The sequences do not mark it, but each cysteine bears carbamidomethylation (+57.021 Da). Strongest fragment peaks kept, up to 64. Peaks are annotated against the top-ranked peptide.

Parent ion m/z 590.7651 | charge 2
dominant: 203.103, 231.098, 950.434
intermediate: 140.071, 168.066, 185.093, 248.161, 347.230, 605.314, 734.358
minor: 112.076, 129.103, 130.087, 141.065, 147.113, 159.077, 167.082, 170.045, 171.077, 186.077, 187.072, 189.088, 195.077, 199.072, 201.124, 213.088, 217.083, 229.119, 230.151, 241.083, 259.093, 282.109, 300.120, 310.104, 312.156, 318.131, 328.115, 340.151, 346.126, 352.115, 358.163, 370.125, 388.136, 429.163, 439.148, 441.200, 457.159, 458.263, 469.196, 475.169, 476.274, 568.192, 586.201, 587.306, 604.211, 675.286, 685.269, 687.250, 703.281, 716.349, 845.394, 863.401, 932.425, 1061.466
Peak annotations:
y1-18: 129.10
y1-17: 130.09
y1: 147.11
internal ES-28: 189.09
internal ES-18: 199.07
internal VT: 201.12
a2: 203.10
b2-18: 213.09
internal ES: 217.08
internal EV: 229.12
y2-18: 230.15
b2: 231.10
internal EE-18: 241.08
y2: 248.16
internal EE: 259.09
b3-18: 300.12
b3: 318.13
internal ESE-18: 328.12
internal EEV-18: 340.15
internal ESE: 346.13
y3: 347.23
internal EEV: 358.16
internal EEE-18: 370.13
internal EEE: 388.14
b4-18: 429.16
y4-18: 458.26
internal ESEE: 475.17
y4: 476.27
y5-18: 587.31
y5: 605.31
b6-18: 687.25
y6-18: 716.35
y6: 734.36
y7-18: 845.39
y7: 863.40
y8-18: 932.43
y8: 950.43
y9-18: 1061.47
Possible identities: {"TESEEEEVTK": "99%"}
Mods: none
Theoretical neutral mass: 1179.5143 Da
Precursor error: +1.1 ppm
Share of listed intensity explained: 74%
Cleavages seen: 8 of 9
Observed mass: 1179.516 Da
Order not fixed by the main ion series: T1-E2

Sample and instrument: Sample from Homo sapiens. Fragmentation technique: HCD.